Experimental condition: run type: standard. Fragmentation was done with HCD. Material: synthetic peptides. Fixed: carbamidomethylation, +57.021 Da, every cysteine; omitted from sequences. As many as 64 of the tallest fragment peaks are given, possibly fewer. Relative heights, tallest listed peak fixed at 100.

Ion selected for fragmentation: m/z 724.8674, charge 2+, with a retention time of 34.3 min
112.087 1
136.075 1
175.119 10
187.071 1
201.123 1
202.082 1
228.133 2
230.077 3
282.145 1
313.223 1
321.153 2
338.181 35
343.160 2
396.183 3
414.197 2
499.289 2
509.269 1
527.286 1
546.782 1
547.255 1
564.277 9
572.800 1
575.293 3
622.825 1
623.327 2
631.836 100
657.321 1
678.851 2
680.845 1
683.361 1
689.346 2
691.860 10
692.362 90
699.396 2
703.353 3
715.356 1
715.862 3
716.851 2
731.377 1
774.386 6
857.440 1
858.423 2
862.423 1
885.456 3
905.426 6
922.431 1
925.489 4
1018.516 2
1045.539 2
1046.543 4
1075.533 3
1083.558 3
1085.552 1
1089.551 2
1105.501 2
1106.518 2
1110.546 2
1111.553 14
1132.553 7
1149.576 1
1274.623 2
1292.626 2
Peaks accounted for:
m/z 175.12: y1
m/z 338.18: y2
m/z 564.28: y4
m/z 546.78: y9^2
m/z 1149.58: y10
m/z 575.29: y10^2
m/z 631.84: y11^2
m/z 689.35: y12^2
m/z 187.07: b2
m/z 414.20: b5
m/z 527.29: b6
m/z 885.46: b9
m/z 1111.55: b11
m/z 1274.62: b12
m/z 321.15: y2-NH3
m/z 547.26: y4-NH3
m/z 703.35: y5-NH3
m/z 774.39: y6-NH3
m/z 905.43: y7-NH3
m/z 1018.52: y8-NH3
m/z 1075.53: y9-NH3
m/z 1132.55: y10-NH3
m/z 622.83: y11-H2O^2
m/z 623.33: y11-NH3^2
m/z 282.15: b3-H2O
m/z 396.18: b5-H2O
m/z 509.27: b6-H2O
m/z 499.29: a6
m/z 1083.56: a11
m/z 715.86: precursor-H2O^2
m/z 228.13: internal IGG
m/z 343.16: internal DIGG
m/z 112.09: R-NH3 immonium
m/z 136.08: Y immonium
Peptide: ADIGGLMARPEYR (confidence 0.99)
Elemental formula: C62H101N19O19S
Theoretical neutral mass: 1447.7242 Da
Bond coverage: 9 of 12
Measured neutral mass: 1447.720 Da